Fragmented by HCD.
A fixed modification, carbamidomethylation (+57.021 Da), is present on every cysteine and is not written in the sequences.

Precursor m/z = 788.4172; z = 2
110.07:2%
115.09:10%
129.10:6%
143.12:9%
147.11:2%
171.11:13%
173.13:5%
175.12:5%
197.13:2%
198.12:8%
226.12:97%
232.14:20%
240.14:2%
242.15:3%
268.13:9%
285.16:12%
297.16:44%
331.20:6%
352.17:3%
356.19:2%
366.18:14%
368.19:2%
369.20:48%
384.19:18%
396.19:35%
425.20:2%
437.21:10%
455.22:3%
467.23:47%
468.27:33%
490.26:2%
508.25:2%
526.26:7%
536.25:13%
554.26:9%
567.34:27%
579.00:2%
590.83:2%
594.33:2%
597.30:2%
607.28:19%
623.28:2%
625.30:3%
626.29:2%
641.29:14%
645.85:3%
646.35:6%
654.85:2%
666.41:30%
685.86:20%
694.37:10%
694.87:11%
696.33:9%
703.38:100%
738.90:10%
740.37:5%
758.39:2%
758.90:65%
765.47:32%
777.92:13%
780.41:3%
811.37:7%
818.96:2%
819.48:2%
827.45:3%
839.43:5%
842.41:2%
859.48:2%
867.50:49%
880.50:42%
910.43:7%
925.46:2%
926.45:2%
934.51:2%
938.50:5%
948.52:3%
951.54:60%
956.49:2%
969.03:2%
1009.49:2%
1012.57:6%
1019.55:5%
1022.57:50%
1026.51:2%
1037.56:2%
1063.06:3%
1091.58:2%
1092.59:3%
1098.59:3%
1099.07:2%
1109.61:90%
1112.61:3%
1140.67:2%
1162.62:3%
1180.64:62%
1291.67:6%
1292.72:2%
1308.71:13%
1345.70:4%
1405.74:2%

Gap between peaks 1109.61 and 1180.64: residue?
The spacing of 71.03 matches alanine (A), whose residue mass is 71.04.

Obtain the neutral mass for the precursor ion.
With 1.00728 as the proton mass, (m/z − 1.00728) × 2 = 1574.820 Da.

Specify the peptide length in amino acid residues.
16 residues in total.

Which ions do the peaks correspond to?
- y1, 175.12
- y2, 232.14
- y3, 369.20
- y5, 567.34
- y6, 666.41
- y7, 765.47
- y8, 880.50
- y9, 951.54
- y10, 1022.57
- y11, 1109.61
- y12, 1180.64
- y12 2+, 590.83
- y13, 1308.71
- y13 2+, 654.85
- y14, 1405.74
- y14 2+, 703.38
- y15 2+, 738.90
- b3, 268.13
- b4, 396.19
- b5, 467.23
- b6, 554.26
- b7, 625.30
- b8, 696.33
- b10, 910.43
- b11, 1009.49
- y3-NH3, 352.17
- y9-NH3, 934.51
- y11-NH3, 1092.59
- y13-NH3, 1291.67
- y13-H2O 2+, 645.85
- y13-NH3 2+, 646.35
- y14-H2O 2+, 694.37
- y14-NH3 2+, 694.87
- b6-H2O, 536.25
- b7-H2O, 607.28
- a3, 240.14
- a4, 368.19
- a6, 526.26
- a7, 597.30
- PQ-CO internal, 198.12
- PQ internal, 226.12
- APQ internal, 297.16
- PQAS internal, 384.19
- PQASA internal, 455.22
- Imm-H, 110.07

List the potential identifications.
1. (+42.01)-GAPQASAADVVVVHGR (99%)

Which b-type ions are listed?
b3, b4, b5, b6, b7, b8, b10 and b11.

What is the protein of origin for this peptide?
3-ketoacyl-CoA thiolase, peroxisomal (ACAA1, P09110), residues 29 to 44.

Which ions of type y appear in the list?
y1, y2, y3, y5, y6, y7, y8, y9, y10, y11, y12, y13, y14 and y15.